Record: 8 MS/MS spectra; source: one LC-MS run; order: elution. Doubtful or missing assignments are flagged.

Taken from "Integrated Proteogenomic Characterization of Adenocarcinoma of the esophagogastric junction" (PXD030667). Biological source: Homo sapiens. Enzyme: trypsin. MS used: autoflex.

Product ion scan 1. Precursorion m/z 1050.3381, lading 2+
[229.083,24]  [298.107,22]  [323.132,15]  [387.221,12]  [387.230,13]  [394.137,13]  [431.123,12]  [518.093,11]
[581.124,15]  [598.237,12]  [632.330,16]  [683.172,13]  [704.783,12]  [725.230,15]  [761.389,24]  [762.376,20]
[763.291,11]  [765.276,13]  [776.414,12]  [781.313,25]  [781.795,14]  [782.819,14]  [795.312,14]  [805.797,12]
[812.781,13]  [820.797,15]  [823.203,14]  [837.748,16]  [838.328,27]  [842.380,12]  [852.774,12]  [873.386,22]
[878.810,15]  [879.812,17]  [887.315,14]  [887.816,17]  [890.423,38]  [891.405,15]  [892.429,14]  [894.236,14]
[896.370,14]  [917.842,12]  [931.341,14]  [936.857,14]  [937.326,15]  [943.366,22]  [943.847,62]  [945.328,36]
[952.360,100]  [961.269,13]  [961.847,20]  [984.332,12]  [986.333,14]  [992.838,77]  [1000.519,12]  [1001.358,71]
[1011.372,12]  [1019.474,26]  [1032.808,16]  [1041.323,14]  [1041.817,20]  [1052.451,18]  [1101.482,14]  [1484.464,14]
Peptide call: (ac)-ADNS(ph)S(ph)DEC(cam)EEENNKEK
Reliability: 90%
Interpreted peaks:
mz,ion
229.083,b(2)
387.221,y(3)-NH3
632.330,y(5)
761.389,y(6)
823.203,b(7)-H3PO4
873.386,y(7)-NH3
887.315,y(14)-H3PO4++
887.816,y(14)-H3PO4++ M+1
890.423,y(7)
1001.358,parent-H3PO4++
1019.474,y(8)
1041.323,parent-H2O++
1041.817,parent-NH3++

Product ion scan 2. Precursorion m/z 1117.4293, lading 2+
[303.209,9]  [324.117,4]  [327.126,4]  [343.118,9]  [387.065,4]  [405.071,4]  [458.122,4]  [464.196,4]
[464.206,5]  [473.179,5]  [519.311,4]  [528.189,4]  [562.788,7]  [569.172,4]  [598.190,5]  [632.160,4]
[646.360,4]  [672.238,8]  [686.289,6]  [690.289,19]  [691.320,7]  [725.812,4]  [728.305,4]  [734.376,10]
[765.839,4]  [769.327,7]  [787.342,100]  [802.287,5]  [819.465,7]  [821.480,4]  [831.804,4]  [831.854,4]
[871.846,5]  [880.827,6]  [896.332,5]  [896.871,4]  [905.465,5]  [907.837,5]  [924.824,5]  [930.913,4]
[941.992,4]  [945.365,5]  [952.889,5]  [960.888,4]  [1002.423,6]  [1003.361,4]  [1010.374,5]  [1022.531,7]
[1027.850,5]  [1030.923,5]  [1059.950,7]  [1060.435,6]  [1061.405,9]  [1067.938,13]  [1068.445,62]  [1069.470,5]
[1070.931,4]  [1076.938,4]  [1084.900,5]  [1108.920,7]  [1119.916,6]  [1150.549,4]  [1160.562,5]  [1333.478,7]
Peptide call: SQEESEEGEEDATS(ph)EVDKR
Reliability: 50%
Competing matches: SQEES(ph)EEGEEDATSEVDKR, 25%; SQEESEEGEEDAT(ph)SEVDKR, 10%
The fragments leave the site open.
Interpreted peaks for the first candidate:
mz,ion
303.209,y(2)
327.126,b(3)-H2O
646.360,y(5)
672.238,b(6)-H2O
802.287,b(7)-NH3
831.854,y(15)-H3PO4++
871.846,y(15)-H2O++
945.365,y(16)++
960.888,y(17)-H3PO4++
1068.445,parent-H3PO4++
1108.920,parent-NH3++

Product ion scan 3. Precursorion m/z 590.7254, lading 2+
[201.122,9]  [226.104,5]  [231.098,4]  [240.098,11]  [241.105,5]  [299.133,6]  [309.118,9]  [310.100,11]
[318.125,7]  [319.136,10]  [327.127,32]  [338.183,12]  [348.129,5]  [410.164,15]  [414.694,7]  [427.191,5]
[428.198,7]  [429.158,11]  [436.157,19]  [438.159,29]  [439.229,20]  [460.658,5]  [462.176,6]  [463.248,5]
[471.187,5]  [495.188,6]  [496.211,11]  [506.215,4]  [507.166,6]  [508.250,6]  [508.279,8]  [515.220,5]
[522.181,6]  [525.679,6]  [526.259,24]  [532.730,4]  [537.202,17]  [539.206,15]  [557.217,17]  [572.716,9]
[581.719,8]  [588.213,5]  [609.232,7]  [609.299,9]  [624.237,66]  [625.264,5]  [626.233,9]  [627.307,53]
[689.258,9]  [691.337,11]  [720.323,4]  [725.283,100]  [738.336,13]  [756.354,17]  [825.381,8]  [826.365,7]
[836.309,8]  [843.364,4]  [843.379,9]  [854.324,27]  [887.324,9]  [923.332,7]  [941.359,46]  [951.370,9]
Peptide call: (pyro)-QQSETSTHS(ph)I
Reliability: 98%
Interpreted peaks:
mz,ion
201.122,y(2)-H3PO4
231.098,int(ET)
240.098,b(2)
299.133,a(3)
309.118,b(3)-H2O
310.100,b(3)-NH3
327.127,b(3)
338.183,y(3)-H3PO4
427.191,int(TSTH)
436.157,y(3)
438.159,b(4)-H2O
439.229,y(4)-H3PO4
462.176,y(8)-H2O++
471.187,y(8)++
526.259,y(5)-H3PO4
537.202,y(4)
539.206,b(5)-H2O
557.217,b(5)
581.719,parent-H2O++
624.237,y(5)
626.233,b(6)-H2O
627.307,y(6)-H3PO4
725.283,y(6)
756.354,y(7)-H3PO4
836.309,y(7)-H2O
843.379,y(8)-H3PO4
854.324,y(7)
941.359,y(8)
951.370,b(9)-H3PO4

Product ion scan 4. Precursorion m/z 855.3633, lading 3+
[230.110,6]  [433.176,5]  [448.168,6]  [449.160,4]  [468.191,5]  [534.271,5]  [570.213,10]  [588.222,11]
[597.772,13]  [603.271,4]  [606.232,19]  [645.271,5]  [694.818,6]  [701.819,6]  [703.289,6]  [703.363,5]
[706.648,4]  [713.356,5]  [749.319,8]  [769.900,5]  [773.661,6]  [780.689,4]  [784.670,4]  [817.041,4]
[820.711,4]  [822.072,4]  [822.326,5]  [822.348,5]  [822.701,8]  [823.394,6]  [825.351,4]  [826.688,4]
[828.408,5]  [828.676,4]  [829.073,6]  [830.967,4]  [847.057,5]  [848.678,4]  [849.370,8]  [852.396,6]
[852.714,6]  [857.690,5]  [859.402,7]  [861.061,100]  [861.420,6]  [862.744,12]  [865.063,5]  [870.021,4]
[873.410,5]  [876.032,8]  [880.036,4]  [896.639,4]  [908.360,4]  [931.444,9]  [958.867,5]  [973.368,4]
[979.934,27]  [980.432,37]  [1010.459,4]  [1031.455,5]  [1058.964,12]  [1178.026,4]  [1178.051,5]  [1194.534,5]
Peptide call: SSGSEGTPADTGDLS(ph)PGHGASAPSVSR
Reliability: 50%
Interpreted peaks:
mz,ion
230.110,int(ASA)
448.168,b(5)
588.222,b(7)-H2O
606.232,b(7)
701.819,y(14)++
703.289,b(8)
703.363,y(7)
822.701,parent-H3PO4+++
849.370,parent-H2O+++
979.934,y(20)++
980.432,y(20)++ M+1
1058.964,y(22)++

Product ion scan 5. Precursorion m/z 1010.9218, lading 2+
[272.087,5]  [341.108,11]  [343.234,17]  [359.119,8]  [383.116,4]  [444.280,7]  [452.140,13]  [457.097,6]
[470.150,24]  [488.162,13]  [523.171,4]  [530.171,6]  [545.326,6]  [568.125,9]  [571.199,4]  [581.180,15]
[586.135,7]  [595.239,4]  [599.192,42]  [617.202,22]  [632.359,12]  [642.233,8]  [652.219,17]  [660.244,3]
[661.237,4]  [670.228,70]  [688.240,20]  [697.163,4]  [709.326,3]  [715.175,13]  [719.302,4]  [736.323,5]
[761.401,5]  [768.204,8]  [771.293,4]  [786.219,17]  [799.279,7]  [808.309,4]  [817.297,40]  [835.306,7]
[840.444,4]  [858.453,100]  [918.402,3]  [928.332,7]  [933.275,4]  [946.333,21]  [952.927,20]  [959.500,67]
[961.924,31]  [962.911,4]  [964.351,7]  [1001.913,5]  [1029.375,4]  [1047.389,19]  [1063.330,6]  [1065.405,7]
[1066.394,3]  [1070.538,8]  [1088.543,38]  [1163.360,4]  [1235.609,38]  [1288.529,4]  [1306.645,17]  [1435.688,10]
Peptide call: SSDS(ph)EEAFETPESTTPVK
Reliability: 45%
Competing matches: SS(ph)DSEEAFETPESTTPVK, 30%; S(ph)SDSEEAFETPESTTPVK, 25%
The fragments leave the site open.
Interpreted peaks for the first candidate:
mz,ion
272.087,b(3)-H2O
343.234,y(3)
359.119,b(4)-H3PO4
444.280,y(4)
457.097,b(4)
488.162,b(5)-H3PO4
545.326,y(5)
568.125,b(5)-H2O
586.135,b(5)
617.202,b(6)-H3PO4
632.359,y(6)
688.240,b(7)-H3PO4
697.163,b(6)-H2O
715.175,b(6)
761.401,y(7)
768.204,b(7)-H2O
786.219,b(7)
835.306,b(8)-H3PO4
840.444,y(8)-H2O
858.453,y(8)
918.402,y(17)-H3PO4++
933.275,b(8)
959.500,y(9)
961.924,parent-H3PO4++
964.351,b(9)-H3PO4
1001.913,parent-H2O++
1065.405,b(10)-H3PO4
1070.538,y(10)-H2O
1088.543,y(10)
1235.609,y(11)
1306.645,y(12)
1435.688,y(13)

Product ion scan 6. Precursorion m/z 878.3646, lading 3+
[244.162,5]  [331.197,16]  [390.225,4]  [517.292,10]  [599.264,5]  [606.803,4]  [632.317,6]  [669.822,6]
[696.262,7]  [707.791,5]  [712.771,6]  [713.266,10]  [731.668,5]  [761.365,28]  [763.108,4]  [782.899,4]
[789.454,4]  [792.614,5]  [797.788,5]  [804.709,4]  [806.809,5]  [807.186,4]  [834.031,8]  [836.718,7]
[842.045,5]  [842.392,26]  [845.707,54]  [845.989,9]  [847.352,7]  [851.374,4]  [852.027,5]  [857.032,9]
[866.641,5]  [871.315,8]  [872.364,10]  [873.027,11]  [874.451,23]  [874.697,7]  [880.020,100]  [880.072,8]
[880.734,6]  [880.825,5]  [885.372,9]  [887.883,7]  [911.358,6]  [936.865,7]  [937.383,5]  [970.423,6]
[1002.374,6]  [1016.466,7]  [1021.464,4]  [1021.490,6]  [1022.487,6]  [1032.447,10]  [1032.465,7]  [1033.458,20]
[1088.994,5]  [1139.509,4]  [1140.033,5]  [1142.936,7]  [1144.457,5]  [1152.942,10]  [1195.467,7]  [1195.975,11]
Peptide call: S(ph)KDHFGLEGDEESTM(ox)LEDSVSPK
Reliability: 85%
Interpreted peaks:
mz,ion
244.162,y(2)
331.197,y(3)
517.292,y(5)
599.264,b(11)-H3PO4++
632.317,y(6)
712.771,b(12)++
761.365,y(7)
806.809,b(14)++
845.707,parent-H3PO4+++
847.352,b(7)-H2O
857.032,parent-CH4SO+++
871.315,b(15)-H2O++
872.364,parent-H2O+++
874.451,y(8)
887.883,b(16)-H3PO4++
936.865,b(16)++
1021.490,y(9)
1022.487,y(9) M+1
1142.936,b(20)-H2O++
1195.467,b(21)++
1195.975,b(21)++ M+1

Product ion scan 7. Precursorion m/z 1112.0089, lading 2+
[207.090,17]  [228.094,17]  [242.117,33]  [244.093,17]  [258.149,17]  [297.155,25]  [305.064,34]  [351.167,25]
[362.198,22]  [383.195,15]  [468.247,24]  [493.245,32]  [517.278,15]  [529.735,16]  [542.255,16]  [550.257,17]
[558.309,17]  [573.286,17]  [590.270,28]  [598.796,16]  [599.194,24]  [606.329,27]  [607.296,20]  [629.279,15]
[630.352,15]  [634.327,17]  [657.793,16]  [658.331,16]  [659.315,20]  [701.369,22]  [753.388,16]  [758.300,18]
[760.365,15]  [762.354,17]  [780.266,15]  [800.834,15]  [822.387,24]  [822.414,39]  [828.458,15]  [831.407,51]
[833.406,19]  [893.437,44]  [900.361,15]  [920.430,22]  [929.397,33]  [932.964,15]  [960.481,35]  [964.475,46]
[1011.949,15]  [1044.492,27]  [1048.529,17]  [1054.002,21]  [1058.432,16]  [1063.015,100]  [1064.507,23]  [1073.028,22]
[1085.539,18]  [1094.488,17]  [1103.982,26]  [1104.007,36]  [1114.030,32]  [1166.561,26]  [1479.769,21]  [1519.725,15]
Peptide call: HS(ph)PAGSQALQTTAASELMSQK
Reliability: 90%
Interpreted peaks:
mz,ion
207.090,b(2)-H3PO4
258.149,y(2)-NH3
305.064,b(2)
362.198,y(3)
493.245,y(4)
599.194,b(6)-H2O
606.329,y(5)
760.365,b(16)-H3PO4++
800.834,b(16)-NH3++
822.414,y(7)
831.407,b(9)-H3PO4
893.437,y(8)
929.397,b(9)
964.475,y(9)
1063.015,parent-H3PO4++
1166.561,y(11)
1519.725,b(16)-H3PO4

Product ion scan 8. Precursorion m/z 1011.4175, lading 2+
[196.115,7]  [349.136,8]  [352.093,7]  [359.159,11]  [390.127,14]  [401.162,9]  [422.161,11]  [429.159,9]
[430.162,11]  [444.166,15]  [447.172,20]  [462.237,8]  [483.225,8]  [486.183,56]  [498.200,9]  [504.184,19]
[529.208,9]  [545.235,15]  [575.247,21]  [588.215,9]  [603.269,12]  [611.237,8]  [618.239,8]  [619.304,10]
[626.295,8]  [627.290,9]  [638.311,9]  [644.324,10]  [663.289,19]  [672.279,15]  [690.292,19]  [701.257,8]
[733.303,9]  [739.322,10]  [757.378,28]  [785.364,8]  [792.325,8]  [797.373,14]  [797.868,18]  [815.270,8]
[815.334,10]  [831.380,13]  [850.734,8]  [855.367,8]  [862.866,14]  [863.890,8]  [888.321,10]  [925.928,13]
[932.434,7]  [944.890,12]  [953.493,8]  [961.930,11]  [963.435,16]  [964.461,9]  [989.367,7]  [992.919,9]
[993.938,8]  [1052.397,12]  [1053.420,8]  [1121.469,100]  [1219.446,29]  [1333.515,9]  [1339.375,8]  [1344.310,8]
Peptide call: (ac)-STDTGVSLPS(ph)YEEDQGSK
Reliability: 85%
Interpreted peaks:
mz,ion
429.159,b(4)-H2O
447.172,b(4)
486.183,b(5)-H2O
504.184,b(5)
603.269,b(6)
663.289,y(6)
672.279,b(7)-H2O
690.292,b(7)
785.364,b(8)-H2O
792.325,y(7)
1121.469,y(10)-H3PO4
1219.446,y(10)